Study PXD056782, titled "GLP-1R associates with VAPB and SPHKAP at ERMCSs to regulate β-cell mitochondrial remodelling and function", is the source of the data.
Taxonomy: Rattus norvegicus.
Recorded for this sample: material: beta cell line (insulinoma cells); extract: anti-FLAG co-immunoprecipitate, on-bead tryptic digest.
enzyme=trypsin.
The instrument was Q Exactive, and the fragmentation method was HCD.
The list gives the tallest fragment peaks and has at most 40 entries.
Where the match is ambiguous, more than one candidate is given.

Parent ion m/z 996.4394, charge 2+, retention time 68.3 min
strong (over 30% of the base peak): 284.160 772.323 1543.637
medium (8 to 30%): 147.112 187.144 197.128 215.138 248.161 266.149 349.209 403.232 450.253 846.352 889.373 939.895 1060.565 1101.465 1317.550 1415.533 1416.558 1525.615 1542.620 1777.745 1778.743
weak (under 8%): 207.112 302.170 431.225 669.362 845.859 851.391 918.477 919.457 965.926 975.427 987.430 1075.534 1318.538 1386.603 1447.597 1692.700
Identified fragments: 147.112 is y1+; 248.161 is y2+; 349.209 is y3+; 450.253 is y4+; 1101.465 is y9+; 1317.550 is y11+; 1543.637 is y13+; 772.323 is y13++; 845.859 is y14++; 1777.745 is y15+; 889.373 is y15++; 939.895 is y16++; 215.138 is b2+; 302.170 is b3+; 1542.620 is b13+; 1525.615 is y13-H2O+; 197.128 is b2-H2O+; 284.160 is b3-H2O+; 431.225 is b4-H2O+; 187.144 is a2+; 987.430 is prec-H2O++; 1778.743 is y15+ iso1
Best hit: ITSFPESESYSYETTTK, carrying a sodium ion in place of a proton (+21.982 Da) at an undetermined site
Estimated probability: 0.90
Protein's organism: Rattus norvegicus
Precursor neutral mass: 1990.864 Da